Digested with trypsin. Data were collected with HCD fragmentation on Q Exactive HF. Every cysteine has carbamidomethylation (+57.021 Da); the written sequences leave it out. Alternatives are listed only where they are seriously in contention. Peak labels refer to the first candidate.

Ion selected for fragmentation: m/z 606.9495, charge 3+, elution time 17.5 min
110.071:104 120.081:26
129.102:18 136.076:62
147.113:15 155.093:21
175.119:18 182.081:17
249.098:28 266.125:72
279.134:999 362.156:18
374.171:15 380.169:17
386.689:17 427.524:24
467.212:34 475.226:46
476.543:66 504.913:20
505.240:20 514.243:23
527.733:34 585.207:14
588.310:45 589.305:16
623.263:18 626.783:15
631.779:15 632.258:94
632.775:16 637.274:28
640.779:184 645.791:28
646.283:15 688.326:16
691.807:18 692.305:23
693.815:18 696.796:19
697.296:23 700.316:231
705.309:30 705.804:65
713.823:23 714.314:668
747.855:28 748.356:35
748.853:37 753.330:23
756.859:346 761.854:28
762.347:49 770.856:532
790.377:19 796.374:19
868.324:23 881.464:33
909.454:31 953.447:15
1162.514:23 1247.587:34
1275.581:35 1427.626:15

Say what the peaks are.
182.081 y1 +Y | 279.134 y2 +P | 266.125 b2 +HQ | 380.169 b3 +N | 632.258 b5 +HD | 527.733 b8 2+ +HER | 640.779 b10 2+ +PE | 1427.626 b11 +F | 714.314 b11 2+ | 770.856 b12 2+ +I | 249.098 b2-NH3 | 362.156 b3-H2O | 631.779 b10-H2O 2+ | 705.309 b11-H2O 2+ | 705.804 b11-NH3 2+ | 761.854 b12-H2O 2+ | 762.347 b12-NH3 2+ | 374.171 PEF internal | 110.071 H immonium | 120.081 F immonium | 136.076 Y immonium

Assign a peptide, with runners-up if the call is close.
1. HQNHDHERPEFIPY 0.99

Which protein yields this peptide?
Cytochrome c oxidase subunit (SMAX5B_018769, A0A2U9BQW3), residues 61 to 74; it is shared, with other genes numbering 2.